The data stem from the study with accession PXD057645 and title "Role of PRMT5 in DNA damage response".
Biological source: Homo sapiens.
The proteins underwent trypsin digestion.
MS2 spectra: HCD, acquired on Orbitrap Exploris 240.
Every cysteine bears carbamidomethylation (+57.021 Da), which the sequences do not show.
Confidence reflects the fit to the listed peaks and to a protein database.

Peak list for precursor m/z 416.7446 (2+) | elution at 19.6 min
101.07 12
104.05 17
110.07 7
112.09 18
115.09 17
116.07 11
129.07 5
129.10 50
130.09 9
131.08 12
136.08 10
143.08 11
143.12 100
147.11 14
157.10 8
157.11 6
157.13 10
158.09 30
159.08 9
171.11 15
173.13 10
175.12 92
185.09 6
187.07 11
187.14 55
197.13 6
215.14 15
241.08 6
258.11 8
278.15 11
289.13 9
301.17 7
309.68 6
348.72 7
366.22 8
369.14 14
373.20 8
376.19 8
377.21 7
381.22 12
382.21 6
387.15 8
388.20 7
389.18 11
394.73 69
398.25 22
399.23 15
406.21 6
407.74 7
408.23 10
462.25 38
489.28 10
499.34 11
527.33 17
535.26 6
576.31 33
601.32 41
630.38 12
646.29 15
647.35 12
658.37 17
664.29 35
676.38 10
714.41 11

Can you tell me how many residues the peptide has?
It contains 7 residues.

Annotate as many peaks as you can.
104.05 = imm. M, 112.09 = imm. R-NH3, 157.11 = y1-H2O, 158.09 = y1-NH3, 175.12 = y1, 187.14 = a2, 197.13 = b2-H2O, 215.14 = b2, 289.13 = y2-NH3, 301.17 = y5-NH3^2, 309.68 = y5^2, 366.22 = y6^2, 388.20 = y3-NH3, 407.74 = precursor-H2O^2, 408.23 = precursor-NH3^2, 462.25 = y4, 499.34 = a5, 527.33 = b5, 601.32 = y5-NH3, 630.38 = a6, 658.37 = b6, 714.41 = y6-NH3

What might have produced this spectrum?
TLRGVMR
Est. probability: 0.99

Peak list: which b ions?
b2, b5 and b6.